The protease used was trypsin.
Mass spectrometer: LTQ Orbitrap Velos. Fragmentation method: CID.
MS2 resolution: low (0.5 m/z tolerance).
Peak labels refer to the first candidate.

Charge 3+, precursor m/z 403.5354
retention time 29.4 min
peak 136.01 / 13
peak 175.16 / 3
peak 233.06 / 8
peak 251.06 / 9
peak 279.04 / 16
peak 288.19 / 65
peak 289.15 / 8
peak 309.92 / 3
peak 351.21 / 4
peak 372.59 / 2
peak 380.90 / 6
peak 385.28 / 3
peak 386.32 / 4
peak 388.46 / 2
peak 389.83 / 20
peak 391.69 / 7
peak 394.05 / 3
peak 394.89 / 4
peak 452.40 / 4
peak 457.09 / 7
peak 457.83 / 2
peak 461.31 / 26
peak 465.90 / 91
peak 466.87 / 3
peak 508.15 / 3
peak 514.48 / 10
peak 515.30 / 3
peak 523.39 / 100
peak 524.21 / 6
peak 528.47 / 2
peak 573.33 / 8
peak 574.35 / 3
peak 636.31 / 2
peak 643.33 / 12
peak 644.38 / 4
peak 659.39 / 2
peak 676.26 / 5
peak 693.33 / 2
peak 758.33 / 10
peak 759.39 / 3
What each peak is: 175.16 -> y1 +R, 288.19 -> y2 +L, 573.33 -> y5 +GID, 351.21 -> y6++ +K, 465.90 -> y8++ +DD, 523.39 -> y9++ +N, 508.15 -> b4, 636.31 -> b5 +K, 693.33 -> b6 +G, 461.31 -> b8++ +ID, 385.28 -> y3-H2O, 514.48 -> y9-H2O++, 136.01 -> imm(Y), 574.35 -> y5 iso1
Candidate: YNDDKGIDLR
P(correct): 0.99
Alternative assignments: none in contention
Elemental formula: C51H81N15O19; Mass error: +0.9 ppm; Backbone bonds with an ion: 7 of 9; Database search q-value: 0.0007; Neutral mass: 1207.584 Da; Order not shown by the fragments: I7-D8